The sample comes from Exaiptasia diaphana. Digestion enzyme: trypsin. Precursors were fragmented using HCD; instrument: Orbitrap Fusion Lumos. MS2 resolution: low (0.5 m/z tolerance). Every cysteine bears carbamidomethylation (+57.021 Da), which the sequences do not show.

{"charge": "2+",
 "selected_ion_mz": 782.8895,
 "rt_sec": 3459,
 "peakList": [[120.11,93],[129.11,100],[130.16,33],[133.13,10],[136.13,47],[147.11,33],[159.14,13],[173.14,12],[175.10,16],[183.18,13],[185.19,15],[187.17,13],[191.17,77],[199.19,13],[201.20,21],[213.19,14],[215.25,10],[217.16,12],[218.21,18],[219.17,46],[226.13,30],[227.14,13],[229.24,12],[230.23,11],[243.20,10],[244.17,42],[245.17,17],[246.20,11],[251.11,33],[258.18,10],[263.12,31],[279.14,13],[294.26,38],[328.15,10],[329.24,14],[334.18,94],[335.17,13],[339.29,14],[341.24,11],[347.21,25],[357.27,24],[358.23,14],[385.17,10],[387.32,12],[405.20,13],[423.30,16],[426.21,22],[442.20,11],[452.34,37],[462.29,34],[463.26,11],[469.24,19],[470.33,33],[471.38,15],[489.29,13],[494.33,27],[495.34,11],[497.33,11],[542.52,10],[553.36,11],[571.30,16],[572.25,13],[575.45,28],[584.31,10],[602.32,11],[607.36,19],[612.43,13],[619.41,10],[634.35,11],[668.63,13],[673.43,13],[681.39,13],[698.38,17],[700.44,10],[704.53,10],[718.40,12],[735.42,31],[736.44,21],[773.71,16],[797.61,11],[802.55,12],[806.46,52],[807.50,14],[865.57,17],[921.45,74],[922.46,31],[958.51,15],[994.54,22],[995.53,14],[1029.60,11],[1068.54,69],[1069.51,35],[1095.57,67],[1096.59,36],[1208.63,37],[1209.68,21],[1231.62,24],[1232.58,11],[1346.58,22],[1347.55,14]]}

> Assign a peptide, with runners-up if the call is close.
[Acetyl]-ADKLTEEEIAEFK
Probability correct: 99%

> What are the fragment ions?
120.11	imm F
129.11	y1-H2O
147.11	y1
201.20	a2
229.24	b2
294.26	y2
329.24	a3
339.29	b3-H2O
357.27	b3
423.30	y3
452.34	b4-H2O
470.33	b4
494.33	y4
495.34	y4 isotope
553.36	b5-H2O
571.30	b5
607.36	y5
700.44	b6
718.40	y6-H2O
736.44	y6
865.57	y7
958.51	b8
994.54	y8
995.53	y8 isotope
1095.57	y9
1096.59	y9 isotope
1208.63	y10
1209.68	y10 isotope

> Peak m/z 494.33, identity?
m/z 494.33: y4, the last 4 residues (AEFK), charge 1+.

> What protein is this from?
EF-hand domain-containing protein (A0A913Y7F0), residues 2 to 14.

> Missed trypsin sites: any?
1, located after K3.

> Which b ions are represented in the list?
b2, b3, b4, b5, b6 and b8.